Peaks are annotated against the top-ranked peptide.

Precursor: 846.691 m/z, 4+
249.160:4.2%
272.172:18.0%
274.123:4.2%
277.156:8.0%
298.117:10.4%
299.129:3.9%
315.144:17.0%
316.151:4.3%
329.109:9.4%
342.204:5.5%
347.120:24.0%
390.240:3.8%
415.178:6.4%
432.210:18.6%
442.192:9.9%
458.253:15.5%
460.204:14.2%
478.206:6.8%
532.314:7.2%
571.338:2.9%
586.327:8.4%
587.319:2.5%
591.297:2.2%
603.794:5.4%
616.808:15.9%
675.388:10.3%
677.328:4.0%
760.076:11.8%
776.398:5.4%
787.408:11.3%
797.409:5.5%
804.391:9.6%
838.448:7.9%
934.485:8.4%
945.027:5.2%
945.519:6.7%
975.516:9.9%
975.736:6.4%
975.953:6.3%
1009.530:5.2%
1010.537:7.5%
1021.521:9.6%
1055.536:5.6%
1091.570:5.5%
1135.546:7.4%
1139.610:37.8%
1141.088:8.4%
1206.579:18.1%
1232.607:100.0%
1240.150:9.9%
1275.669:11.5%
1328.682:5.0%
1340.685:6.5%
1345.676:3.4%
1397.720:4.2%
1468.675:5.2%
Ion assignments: y5 = 532.314, y17^2 = 945.027, y18^2 = 1009.530, y20^2 = 1139.610, y20^3 = 760.076, y24^2 = 1340.685, b2 = 315.144, b3 = 478.206, b4 = 591.297, y3-NH3 = 316.151, b2-NH3 = 298.117, b3-H2O = 460.204, MAA internal = 274.123, YLL internal = 390.240
ID: WQYLLMAAEPYETIAFKVPSREIDKAEGK
Est. probability: 90%
Next best: nothing close
Elemental formula: C156H239N37O45S
Monoisotopic mass: 3382.7271 Da
Cleavages seen: 8 of 28
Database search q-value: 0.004
From protein: Splicing factor 3A subunit 2 (Sf3a2, Q62203)
Residues: 166-194
Observed mass: 3382.735 Da
Stretches of unproven order: W1-Q2, M6-E9, P10-Y11, T13-D24, K25-K29

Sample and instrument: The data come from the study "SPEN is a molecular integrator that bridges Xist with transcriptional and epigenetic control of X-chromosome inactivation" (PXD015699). Taxonomy: Mus musculus. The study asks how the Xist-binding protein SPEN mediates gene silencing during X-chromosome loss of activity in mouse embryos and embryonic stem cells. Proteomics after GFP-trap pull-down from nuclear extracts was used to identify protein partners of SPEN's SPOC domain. Sample conditions: material: nuclear extract; extract: GFP-trap immunoprecipitate. Proteins were cut into peptides with trypsin. Acquired on Q Exactive HF-X with HCD.